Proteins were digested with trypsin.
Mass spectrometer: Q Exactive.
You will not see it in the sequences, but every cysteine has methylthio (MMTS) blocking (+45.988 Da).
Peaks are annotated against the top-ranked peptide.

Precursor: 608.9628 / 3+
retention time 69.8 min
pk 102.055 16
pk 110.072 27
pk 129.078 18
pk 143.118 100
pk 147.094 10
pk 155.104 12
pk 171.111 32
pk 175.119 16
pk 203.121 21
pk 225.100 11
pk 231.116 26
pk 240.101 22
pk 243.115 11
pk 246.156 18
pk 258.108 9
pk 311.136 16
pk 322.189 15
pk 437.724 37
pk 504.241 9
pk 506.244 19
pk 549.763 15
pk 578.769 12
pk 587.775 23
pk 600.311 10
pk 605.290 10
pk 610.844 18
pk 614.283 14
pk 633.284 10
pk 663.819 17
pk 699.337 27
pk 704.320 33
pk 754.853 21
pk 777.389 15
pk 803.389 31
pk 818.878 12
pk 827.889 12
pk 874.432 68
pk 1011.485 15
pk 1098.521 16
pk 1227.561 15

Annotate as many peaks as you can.
102.055: imm E; 110.072: imm H; 143.118: a2; 171.111: b2; 175.119: y1; 225.100: SH internal; 246.156: y2; 258.108: EQ internal; 504.241: y4; 506.244: y9 2+; 549.763: y10 2+; 614.283: y11 2+; 633.284: y5; 663.819: y12 2+; 699.337: y13 2+; 704.320: y6; 754.853: y14-NH3 2+; 803.389: y7; 818.878: y15-H2O 2+; 827.889: y15 2+; 874.432: y8; 1011.485: y9; 1098.521: y10; 1227.561: y11

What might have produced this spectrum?
GIEQAVESHAVAEEEAR (prob. 99%)

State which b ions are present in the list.
b2.

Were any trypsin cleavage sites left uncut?
There are none.

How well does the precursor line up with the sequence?
Theoretical m/z = 608.9623, thus error = +0.9 ppm.

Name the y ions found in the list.
y1, y2, y4, y5, y6, y7, y8, y9, y10, y11, y12, y13 and y15.